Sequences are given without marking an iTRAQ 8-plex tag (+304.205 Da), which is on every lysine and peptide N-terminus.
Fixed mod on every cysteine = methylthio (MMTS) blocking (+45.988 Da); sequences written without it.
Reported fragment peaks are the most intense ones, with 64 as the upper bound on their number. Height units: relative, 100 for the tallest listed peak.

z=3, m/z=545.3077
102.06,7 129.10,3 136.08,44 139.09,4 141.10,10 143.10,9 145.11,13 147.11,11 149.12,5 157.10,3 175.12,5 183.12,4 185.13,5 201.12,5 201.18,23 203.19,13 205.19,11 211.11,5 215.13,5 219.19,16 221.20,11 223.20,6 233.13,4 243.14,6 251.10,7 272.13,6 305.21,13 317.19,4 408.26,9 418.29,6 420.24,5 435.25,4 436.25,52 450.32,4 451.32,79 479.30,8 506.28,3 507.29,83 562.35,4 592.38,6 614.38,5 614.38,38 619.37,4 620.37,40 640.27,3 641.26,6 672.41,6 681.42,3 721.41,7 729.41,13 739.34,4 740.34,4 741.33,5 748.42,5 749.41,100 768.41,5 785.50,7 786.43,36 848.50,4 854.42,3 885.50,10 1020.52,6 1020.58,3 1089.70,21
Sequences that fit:
  MALEVGDYK | 0.99
Modified residues: only the fixed ones; Elemental formula: C59[13C]14H120N16[15N]2O21S; Precursor error: +0.4 ppm; Share of listed intensity explained: 66%; Cleavages seen: 8 of 8; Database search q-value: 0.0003; From protein: Cadherin-1 (CDH1, P12830)
Explained peaks:
102.06 → Imm-E
129.10 → VG-CO internal
136.08 → Imm-Y
157.10 → VG internal
185.13 → AL internal
305.21 → intact tag
408.26 → a1
436.25 → b1
451.32 → y1
479.30 → a2
507.29 → b2
592.38 → a3
614.38 → y2
620.37 → b3
729.41 → y3
749.41 → b4
768.41 → y4-H2O
786.43 → y4
848.50 → b5
885.50 → y5
1020.52 → b7

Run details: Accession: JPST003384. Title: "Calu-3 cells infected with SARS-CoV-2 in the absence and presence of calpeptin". Species: Homo sapiens. Recorded for this sample: strain: Calu-3; material: cells. Protease for the digest: trypsin. Measurements were performed with TripleTOF 5600 as the instrument.